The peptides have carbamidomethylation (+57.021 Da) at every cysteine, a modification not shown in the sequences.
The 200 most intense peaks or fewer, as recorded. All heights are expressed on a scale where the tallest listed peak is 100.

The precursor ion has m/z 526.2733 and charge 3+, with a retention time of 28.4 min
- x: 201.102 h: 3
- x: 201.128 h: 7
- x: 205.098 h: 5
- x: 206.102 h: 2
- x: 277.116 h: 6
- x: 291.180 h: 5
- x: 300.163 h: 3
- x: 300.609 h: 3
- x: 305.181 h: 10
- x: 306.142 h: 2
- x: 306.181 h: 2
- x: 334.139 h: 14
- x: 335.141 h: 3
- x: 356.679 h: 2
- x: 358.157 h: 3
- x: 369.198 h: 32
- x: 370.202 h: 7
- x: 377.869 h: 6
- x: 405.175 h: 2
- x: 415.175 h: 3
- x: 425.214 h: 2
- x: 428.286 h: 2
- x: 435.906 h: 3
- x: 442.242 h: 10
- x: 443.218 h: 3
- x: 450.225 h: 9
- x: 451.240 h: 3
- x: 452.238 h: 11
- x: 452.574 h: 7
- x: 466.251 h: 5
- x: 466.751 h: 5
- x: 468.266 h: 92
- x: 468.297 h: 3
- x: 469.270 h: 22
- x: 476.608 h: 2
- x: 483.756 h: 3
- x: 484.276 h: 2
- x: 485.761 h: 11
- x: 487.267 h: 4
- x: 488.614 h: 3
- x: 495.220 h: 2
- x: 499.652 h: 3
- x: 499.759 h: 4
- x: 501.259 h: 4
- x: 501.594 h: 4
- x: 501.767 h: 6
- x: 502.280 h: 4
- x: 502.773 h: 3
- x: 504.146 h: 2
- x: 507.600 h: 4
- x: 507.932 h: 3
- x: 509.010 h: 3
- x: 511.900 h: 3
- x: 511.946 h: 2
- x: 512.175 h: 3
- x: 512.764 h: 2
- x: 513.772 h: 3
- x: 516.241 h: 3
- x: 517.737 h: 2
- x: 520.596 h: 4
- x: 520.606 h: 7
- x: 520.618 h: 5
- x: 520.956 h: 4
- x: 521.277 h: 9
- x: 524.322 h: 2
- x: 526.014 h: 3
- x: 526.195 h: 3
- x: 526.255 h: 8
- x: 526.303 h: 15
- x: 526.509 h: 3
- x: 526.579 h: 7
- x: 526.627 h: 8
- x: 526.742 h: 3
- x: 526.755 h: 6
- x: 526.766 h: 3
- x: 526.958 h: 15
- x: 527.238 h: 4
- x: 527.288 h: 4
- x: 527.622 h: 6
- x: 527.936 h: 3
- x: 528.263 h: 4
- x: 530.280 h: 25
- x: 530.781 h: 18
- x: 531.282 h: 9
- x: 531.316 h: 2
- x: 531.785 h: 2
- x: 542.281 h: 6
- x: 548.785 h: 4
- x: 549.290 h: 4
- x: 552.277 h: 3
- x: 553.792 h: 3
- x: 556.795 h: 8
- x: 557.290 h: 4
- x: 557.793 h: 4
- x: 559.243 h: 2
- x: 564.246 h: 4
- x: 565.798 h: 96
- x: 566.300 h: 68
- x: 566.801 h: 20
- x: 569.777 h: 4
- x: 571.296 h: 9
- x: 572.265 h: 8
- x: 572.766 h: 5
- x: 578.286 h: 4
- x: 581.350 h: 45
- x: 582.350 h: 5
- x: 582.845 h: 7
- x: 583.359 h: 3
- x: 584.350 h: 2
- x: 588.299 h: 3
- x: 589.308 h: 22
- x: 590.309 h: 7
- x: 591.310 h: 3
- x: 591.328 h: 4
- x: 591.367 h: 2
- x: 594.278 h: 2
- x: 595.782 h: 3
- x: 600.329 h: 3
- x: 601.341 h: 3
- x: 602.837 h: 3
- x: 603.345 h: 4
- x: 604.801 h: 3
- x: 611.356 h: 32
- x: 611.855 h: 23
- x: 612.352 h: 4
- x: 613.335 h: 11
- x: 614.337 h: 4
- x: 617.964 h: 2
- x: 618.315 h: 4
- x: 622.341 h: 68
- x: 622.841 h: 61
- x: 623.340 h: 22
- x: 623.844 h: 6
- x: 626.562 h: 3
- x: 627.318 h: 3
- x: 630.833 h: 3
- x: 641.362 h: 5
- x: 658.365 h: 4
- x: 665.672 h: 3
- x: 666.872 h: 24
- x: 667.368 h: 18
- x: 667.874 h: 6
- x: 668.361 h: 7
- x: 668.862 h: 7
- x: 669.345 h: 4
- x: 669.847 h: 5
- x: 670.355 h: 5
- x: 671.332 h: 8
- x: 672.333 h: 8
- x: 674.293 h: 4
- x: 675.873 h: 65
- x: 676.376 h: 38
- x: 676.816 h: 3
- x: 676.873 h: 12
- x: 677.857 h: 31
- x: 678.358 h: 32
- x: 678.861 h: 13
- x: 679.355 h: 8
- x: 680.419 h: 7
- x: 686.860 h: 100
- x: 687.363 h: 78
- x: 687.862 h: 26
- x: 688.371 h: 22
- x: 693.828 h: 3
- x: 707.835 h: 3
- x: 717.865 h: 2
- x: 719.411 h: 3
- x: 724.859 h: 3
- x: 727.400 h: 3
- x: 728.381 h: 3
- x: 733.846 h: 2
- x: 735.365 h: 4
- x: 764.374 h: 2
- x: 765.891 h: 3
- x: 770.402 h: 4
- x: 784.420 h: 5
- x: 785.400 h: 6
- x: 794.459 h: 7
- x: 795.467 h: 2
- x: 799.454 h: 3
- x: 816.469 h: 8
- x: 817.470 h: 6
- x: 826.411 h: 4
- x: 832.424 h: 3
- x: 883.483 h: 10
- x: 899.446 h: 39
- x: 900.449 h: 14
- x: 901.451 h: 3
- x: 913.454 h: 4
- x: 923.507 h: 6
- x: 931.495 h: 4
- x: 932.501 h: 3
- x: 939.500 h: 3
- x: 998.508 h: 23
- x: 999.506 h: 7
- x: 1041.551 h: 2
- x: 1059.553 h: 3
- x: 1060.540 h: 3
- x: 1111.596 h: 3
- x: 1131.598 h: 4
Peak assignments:
- y3 +SAK, 305.18
- y4 +H, 442.24
- y5 +F, 589.31
- y7 +KV, 816.47
- y8 +D, 931.50
- y8²⁺, 466.25
- y9²⁺ +A, 501.77
- y10 +G, 1059.55
- y10²⁺, 530.28
- y11²⁺ +A, 565.80
- y12²⁺ +I, 622.34
- y13²⁺ +E, 686.86
- b2 +GF, 205.10
- b3 +E, 334.14
- y4-NH3, 425.21
- y5-H2O, 571.30
- y10-H2O, 1041.55
- y10-H2O²⁺, 521.28
- y11-H2O²⁺, 556.80
- y12-H2O²⁺, 613.34
- y13-H2O²⁺, 677.86
- b13-H2O²⁺, 671.33
- a3, 306.14
- prec-NH3³⁺, 520.60
- internal-FE, 277.12
- b3 M+1, 335.14
- y8²⁺ M+1, 466.75
- y10²⁺ M+1, 530.78
- y10²⁺ M+2, 531.28
- y10²⁺ M+3, 531.79
- y11²⁺ M+1, 566.30
- y11²⁺ M+2, 566.80
- y5 M+1, 590.31
- y5 M+2, 591.31
- y12²⁺ M+1, 622.84
- y12²⁺ M+2, 623.34
- y12²⁺ M+3, 623.84
- y13-H2O²⁺ M+1, 678.36
- y13-H2O²⁺ M+2, 678.86
- y13²⁺ M+1, 687.36
- y13²⁺ M+2, 687.86
- y7 M+1, 817.47
- y8 M+1, 932.50
Hits:
1) GFEIAGADKVFHSAK: 99%
Elemental formula: C72H109N19O21; Monoisotopic mass: 1575.8045 Da; Bonds covered: 10 of 14; Precursor neutral mass: 1575.798 Da; Order not shown by the fragments: G1-F2, K9-V10, S13-K15

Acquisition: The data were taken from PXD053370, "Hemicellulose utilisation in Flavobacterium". Sample organism: Flavobacterium sp. F52. Recorded for this sample: material: whole cells; medium: minimal A medium with glucose. Protease used: trypsin. Which instrument? Orbitrap Fusion.